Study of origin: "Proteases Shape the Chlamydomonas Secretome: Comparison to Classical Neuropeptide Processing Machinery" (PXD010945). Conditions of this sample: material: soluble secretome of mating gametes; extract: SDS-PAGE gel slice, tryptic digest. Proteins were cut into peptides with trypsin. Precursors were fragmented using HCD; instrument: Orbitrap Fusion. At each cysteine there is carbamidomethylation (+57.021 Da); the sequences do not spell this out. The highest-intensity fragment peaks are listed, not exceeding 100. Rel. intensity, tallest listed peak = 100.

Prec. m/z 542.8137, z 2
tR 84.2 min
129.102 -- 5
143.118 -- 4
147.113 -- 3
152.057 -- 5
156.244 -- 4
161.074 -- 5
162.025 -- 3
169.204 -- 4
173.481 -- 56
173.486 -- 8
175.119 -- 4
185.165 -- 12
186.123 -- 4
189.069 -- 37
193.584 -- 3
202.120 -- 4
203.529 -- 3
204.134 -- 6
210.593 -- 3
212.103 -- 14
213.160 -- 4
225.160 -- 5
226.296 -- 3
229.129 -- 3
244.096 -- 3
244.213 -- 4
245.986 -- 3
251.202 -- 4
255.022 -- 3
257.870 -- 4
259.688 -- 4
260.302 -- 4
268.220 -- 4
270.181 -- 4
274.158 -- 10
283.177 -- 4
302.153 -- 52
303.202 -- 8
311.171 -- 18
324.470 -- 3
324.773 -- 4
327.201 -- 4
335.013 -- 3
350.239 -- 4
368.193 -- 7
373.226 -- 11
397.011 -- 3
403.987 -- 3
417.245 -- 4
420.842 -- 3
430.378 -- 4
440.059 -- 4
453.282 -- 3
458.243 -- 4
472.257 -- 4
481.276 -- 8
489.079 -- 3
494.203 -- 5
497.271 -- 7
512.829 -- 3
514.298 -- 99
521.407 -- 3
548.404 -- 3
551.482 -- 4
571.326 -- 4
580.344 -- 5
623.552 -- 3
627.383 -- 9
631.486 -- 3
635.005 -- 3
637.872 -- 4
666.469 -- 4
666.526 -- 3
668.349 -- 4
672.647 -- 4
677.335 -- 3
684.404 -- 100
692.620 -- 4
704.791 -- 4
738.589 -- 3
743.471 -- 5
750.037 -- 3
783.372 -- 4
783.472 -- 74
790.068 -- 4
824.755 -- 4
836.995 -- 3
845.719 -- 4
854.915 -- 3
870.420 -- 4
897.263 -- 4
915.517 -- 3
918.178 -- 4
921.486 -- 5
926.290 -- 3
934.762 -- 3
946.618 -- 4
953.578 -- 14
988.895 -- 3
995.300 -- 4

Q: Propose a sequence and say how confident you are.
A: {"MGIVGLPNVGK": "near certain, 99%"}

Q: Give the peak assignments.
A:
129.102	y1-H2O
147.113	y1
161.074	a2
185.165	int. IV-CO
186.123	y2-H2O
189.069	b2
204.134	y2
212.103	int. PN
213.160	int. IV
270.181	int. GIV
274.158	a3
302.153	b3
303.202	y3
311.171	int. PNV
327.201	int. GIVG
368.193	int. PNVG
417.245	y4
458.243	b5
497.271	y5-NH3
514.298	y5
571.326	b6
627.383	y6
684.404	y7
783.472	y8
921.486	b10-NH3
953.578	y10

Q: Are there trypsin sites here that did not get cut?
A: No site was missed.

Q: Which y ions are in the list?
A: y1, y2, y3, y4, y5, y6, y7, y8 and y10.

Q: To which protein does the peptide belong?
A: Obg-like ATPase 1 (CHLRE_02g083600v5, A8I882), residues 27 to 37.